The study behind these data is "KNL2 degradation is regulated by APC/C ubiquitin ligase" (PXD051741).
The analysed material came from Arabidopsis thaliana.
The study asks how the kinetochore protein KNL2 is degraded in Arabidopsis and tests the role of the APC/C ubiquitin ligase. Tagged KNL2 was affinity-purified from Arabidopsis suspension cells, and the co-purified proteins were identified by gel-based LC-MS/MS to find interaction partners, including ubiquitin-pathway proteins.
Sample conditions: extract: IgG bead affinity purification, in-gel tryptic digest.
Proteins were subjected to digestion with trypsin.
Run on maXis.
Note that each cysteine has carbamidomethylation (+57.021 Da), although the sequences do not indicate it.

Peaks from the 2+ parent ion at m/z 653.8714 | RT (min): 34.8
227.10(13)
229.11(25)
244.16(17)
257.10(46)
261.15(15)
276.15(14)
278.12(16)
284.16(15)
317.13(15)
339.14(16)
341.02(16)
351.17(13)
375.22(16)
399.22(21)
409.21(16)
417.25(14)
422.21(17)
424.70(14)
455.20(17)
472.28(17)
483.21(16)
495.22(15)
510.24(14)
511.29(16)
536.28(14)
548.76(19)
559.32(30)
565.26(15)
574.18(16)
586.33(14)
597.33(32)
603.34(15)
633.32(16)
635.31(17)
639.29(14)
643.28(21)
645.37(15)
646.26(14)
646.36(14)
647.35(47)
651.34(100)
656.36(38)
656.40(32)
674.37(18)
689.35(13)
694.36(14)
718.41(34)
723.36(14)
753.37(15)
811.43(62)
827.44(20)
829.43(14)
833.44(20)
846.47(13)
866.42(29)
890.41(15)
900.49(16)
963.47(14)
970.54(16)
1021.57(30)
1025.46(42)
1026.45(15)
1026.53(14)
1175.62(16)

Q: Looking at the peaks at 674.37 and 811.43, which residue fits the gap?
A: Peak-to-peak difference 137.06; matches histidine (H), residue mass 137.06.

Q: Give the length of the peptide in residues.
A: 12 residues.

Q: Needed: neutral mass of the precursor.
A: The neutral mass is 1305.728 Da, from (m/z − 1.00728) × 2.

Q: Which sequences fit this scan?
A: LATPLHAEVVEK
How sure: 99%

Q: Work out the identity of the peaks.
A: 276.15 -> y(2) | 375.22 -> y(3) | 603.34 -> y(5) | 674.37 -> y(6) | 811.43 -> y(7) | 1021.57 -> y(9) | 511.29 -> y(9)(2+) | 597.33 -> y(11)(2+) | 833.44 -> b(8) | 656.36 -> y(6)-18 | 1175.62 -> y(11)-18 | 647.35 -> int PLHAEV